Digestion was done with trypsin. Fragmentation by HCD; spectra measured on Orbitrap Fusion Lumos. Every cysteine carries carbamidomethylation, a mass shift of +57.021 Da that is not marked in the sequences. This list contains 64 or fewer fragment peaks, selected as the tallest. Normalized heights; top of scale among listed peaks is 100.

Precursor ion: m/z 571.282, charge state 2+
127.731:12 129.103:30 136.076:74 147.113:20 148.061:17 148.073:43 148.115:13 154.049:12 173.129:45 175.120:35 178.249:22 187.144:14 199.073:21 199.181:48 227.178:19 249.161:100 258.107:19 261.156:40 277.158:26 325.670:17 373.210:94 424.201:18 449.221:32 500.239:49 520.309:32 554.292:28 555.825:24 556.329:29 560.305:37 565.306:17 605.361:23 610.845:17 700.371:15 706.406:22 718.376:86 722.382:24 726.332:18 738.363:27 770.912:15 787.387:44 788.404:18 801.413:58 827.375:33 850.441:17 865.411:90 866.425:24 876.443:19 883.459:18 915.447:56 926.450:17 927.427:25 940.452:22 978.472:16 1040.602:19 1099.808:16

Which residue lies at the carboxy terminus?
Lysine, written K.

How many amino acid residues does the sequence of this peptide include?
10 amino acid residues.

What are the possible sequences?
#1 YLM[Oxidation]SAALDNK: 99%

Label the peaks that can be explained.
249.16 = a2+ | 865.41 = y8+ | 718.38 = y7+ | 136.08 = imm Y | 801.41 = y8-CH4SO+ | 261.16 = y2+ | 560.31 = y5+ | 129.10 = y1-H2O+ | 277.16 = b2+ | 147.11 = y1+ | 424.20 = y8-H2O++ | 700.37 = y7-H2O+